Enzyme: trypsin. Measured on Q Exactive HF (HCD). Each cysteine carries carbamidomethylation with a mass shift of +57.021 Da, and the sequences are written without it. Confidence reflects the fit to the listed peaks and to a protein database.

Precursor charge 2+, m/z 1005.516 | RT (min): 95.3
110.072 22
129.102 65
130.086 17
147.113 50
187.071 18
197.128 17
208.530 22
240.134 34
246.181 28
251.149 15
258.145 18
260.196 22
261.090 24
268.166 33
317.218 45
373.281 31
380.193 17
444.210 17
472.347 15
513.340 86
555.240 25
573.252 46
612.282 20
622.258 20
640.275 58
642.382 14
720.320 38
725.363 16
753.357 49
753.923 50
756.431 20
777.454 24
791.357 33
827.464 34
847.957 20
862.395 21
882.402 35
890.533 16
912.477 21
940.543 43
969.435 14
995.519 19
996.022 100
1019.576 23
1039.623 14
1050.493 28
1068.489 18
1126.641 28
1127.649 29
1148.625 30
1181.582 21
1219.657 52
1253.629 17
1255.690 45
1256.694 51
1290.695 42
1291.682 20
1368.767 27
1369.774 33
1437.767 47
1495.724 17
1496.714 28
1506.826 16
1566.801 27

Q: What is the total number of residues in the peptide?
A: Number of residues: 18.

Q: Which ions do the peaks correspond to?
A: {"147.113": "y1 +K", "260.196": "y2 +I", "373.281": "y3 +L", "472.347": "y4 +V", "777.454": "y7 +SSM", "890.533": "y8 +I", "1019.576": "y9 +E", "1148.625": "y10 +E", "1219.657": "y11 +A", "1290.695": "y12 +A", "1437.767": "y13 +F", "1566.801": "y14 +E", "847.957": "y15(2+) +K", "912.477": "y16(2+) +E", "187.071": "b2 +GE", "444.210": "b4 +EK", "573.252": "b5 +E", "720.320": "b6 +F", "791.357": "b7 +A", "862.395": "b8 +A", "129.102": "y1-H2O", "130.086": "y1-NH3", "555.240": "b5-H2O"}

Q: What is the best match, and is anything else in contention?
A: GEEKEFAAEEISSMVLIK (confidence 90%)
Probable second peptide in the scan: EMLEHLESVLANEPVAVK [z=2] - y2 246.181, b2 261.090, y3 317.218, y5 513.340, b5 640.275, y6 642.382, b6 753.357, y8 827.464, b7 882.402, y9 940.543, b8 969.435, y11 1126.641, b10 1181.582, y12 1255.690, y13 1368.767